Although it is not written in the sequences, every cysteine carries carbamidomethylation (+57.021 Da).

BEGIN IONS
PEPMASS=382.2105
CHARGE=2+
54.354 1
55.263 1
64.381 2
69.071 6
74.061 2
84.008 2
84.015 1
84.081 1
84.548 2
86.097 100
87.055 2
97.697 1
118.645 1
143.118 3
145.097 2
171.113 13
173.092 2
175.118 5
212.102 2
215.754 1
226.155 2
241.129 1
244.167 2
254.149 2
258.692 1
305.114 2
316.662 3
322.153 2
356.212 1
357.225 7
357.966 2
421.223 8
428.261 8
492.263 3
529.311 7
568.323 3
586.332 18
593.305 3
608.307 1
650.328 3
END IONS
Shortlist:
#1 IGTAVM[Oxidation]R - 0.99
Modified residues: oxidation on M6; Chemical formula: C31H58N10O10S; Theoretical neutral mass: 762.4058 Da; Mass error: +0.8 ppm; Bonds covered: 6 of 6; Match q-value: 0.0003; From protein: RFX-type winged-helix domain-containing protein (BJF96_g1402, A0A2J8E2X3); Location: 646-652; Protein's organism: Verticillium dahliae; Observed mass: 762.406 Da
Ion assignments: 74.061 -> imm T, 86.097 -> imm L/I, 143.118 -> a(2), 145.097 -> TA-CO internal, 171.113 -> b(2), 173.092 -> TA internal, 175.118 -> y(1), 244.167 -> a(3), 254.149 -> b(3)-H2O, 316.662 -> y(6)-H2O 2+, 322.153 -> y(2), 357.225 -> y(3)-CH4SO, 421.223 -> y(3), 428.261 -> y(4)-CH4SO, 492.263 -> y(4), 529.311 -> y(5)-CH4SO, 586.332 -> y(6)-CH4SO, 593.305 -> y(5), 650.328 -> y(6)

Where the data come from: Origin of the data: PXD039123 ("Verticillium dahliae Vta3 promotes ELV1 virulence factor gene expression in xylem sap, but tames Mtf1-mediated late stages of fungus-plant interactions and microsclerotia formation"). Sample: Verticillium dahliae JR2. Mycelium grown 5 days in potato dextrose medium; protein extraction, GFP-Trap agarose pull-down, chloroform-methanol extraction, trypsin digest with RapiGest, StageTip cleanup; nanoLC-MS/MS on Q Exactive HF (HCD), MaxQuant/Perseus label-free analysis. Experimental condition: strain: JR2; material: mycelium; medium: potato dextrose medium; time: 5 days growth; extract: GFP-Trap pull-down eluate. Proteins were proteolysed with trypsin. Spectrometer: Q Exactive HF. Fragments with a clear isotope pattern were recalculated as singly charged ions.